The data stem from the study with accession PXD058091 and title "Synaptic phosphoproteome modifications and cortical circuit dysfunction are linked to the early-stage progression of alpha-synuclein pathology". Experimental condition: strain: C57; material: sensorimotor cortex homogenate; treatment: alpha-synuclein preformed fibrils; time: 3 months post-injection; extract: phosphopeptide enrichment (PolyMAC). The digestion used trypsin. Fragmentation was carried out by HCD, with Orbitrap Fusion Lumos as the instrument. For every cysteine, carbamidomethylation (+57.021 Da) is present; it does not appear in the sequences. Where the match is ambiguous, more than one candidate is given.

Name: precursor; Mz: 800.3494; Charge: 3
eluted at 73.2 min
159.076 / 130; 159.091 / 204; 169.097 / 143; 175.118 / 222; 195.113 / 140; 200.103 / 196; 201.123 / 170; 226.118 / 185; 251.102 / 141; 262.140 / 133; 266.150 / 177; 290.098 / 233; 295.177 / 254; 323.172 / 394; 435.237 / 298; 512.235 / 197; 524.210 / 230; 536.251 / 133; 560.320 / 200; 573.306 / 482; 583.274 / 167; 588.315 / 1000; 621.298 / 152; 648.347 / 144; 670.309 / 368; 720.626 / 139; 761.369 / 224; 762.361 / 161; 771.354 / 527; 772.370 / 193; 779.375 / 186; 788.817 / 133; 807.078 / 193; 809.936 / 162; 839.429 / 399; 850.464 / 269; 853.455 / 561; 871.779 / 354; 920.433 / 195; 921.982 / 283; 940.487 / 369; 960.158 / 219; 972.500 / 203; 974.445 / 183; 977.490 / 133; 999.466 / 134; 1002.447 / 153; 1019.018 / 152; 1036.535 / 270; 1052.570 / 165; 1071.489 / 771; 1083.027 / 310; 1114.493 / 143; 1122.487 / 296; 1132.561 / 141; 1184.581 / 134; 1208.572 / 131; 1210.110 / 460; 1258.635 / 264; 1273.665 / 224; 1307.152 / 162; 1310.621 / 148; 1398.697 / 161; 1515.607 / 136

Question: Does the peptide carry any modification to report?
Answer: No modifications to list.

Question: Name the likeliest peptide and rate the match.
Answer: DAEAHPWLSDYDDLTSASYDK - confident

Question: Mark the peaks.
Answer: 159.076 = a2 | 159.091 = W immonium | 262.140 = y2 | 512.235 = y4 | 524.210 = b5 | 583.274 = y5 | 670.309 = y6 | 771.354 = y7 | 920.433 = b8 | 999.466 = y9 | 1114.493 = y10 | 1122.487 = b10 | 1515.607 = b13

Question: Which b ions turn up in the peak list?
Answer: b5, b8, b10 and b13.

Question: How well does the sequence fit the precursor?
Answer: The error is +1.1 ppm relative to the theoretical m/z of 800.3485.

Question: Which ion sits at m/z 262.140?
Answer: The annotation at m/z 262.140 is y2, which stands for the last 2 residues (DK), charge 1+.